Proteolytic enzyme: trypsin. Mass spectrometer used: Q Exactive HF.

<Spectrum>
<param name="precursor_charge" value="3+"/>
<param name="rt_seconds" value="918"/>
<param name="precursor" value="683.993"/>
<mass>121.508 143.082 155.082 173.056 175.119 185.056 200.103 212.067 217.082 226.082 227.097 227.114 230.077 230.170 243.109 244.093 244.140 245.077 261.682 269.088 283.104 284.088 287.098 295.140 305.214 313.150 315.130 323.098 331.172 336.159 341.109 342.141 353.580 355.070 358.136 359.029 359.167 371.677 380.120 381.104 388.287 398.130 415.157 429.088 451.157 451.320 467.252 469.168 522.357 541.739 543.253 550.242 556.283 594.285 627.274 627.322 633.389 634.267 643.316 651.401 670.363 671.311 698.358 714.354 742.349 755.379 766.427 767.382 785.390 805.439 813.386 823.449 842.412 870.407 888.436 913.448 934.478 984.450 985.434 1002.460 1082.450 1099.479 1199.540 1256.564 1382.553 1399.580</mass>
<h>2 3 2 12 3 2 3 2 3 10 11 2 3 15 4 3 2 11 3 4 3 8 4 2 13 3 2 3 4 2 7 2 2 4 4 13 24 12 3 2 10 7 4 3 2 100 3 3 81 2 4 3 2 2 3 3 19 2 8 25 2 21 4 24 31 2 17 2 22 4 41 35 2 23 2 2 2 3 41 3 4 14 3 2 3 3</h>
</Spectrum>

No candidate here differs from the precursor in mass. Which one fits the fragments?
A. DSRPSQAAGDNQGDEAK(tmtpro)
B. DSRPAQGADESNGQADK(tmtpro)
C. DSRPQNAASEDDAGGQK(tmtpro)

DSRPSQAAGDNQGDEAK(tmtpro), choice A. How many b and y ions does each candidate match? 18 for A, 2 for B and 2 for C.

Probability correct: 99%
Matched peaks: y1 +K(tmtpro) at 451.320 | y2 +A at 522.357 | y2^2 at 261.682 | y3 +E at 651.401 | y4 +D at 766.427 | y5 +G at 823.449 | b3 +DSR at 359.167 | b5 +PS at 543.253 | b6 +Q at 671.311 | b6^2 at 336.159 | b7 +A at 742.349 | b7^2 at 371.677 | b8 +A at 813.386 | b9 +G at 870.407 | b10 +D at 985.434 | b11 +N at 1099.479 | b11^2 at 550.242 | b14 +QGD at 1399.580 | y3-18 at 633.389 | y5-18 at 805.439 | y6-17 at 934.478 | y6-18^2 at 467.252 | b2-18 at 185.056 | b3-17 at 342.141 | b11-17 at 1082.450 | b13-17^2 at 634.267 | b14-17 at 1382.553 | a3 at 331.172 | a6 at 643.316 | a7 at 714.354 | a8 at 785.390 | a9 at 842.412 | int AA at 143.082 | int GD at 173.056 | int QA at 200.103 | int DE-28 at 217.082 | int DN at 230.077 | int NQ at 243.109 | int AGD at 244.093 | int SR at 244.140 | int DE at 245.077 | int GDN at 287.098 | int PSQ-18 at 295.140 | int PSQ at 313.150 | int AAGD at 315.130 | int DNQ at 358.136 | int GDNQ at 415.157 | tag ion at 305.214